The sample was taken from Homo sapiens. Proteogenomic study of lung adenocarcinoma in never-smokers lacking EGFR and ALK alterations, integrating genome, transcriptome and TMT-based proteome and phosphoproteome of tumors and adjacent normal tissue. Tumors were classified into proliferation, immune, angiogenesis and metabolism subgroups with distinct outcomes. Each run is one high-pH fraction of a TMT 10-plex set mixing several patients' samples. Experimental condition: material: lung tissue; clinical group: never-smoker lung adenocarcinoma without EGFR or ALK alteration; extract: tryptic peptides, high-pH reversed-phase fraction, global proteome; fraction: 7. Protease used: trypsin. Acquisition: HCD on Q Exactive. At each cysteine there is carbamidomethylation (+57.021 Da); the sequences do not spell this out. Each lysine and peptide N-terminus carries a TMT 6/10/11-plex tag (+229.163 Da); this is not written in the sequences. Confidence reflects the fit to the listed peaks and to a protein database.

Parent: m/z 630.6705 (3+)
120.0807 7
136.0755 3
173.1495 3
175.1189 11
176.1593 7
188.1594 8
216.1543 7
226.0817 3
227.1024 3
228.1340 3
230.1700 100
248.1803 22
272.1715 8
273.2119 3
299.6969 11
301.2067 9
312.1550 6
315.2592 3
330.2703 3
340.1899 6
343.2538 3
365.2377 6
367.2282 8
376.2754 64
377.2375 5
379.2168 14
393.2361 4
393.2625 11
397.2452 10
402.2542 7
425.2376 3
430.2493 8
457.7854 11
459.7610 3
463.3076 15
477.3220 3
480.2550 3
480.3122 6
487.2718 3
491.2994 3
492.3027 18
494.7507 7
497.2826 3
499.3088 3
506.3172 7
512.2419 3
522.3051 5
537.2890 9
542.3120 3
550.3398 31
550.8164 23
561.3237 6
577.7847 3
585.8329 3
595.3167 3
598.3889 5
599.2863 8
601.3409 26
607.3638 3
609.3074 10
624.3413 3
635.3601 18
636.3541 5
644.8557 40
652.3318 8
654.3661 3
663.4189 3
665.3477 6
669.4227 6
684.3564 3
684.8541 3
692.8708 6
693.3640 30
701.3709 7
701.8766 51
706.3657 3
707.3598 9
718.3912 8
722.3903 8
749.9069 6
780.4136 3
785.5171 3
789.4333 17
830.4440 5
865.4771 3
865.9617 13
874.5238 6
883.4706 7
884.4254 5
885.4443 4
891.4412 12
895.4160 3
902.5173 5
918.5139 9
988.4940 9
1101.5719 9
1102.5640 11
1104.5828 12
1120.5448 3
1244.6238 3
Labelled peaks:
230.1700 cleaved tag
635.3601 b3+
789.4333 b5+
891.4412 y7+
175.1189 y1+
1101.5719 y9+
537.2890 y4+
988.4940 y8+
494.7507 y8++
506.3172 b2+
874.5238 a6+
365.2377 a1+
665.3477 y5+
902.5173 b6+
393.2361 b1+
136.0755 imm Y
607.3638 a3+
Candidate: YLEPGIPPEQPHQR - good
Mods: only the fixed ones; Calculated monoisotopic mass: 1888.9998 Da; Share of listed intensity explained: 24%; Bond coverage: 9 of 13; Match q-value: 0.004; Protein: Epidermal growth factor receptor kinase substrate 8-like protein 3 (EPS8L3, Q8TE67); Precursor neutral mass: 1888.990 Da; Residues the ladder does not order: P4-G5, P8-E9, P11-Q13